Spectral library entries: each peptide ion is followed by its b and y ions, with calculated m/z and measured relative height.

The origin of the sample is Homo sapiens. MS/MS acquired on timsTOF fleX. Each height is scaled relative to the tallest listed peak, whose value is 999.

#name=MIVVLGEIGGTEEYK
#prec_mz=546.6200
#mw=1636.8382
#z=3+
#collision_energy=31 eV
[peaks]
513.243: 999 y9++
669.309: 603 y5+
726.330: 568 y6+
783.352: 207 y7+
896.436: 740 y8+
1025.479: 637 y9+
1082.500: 448 y10+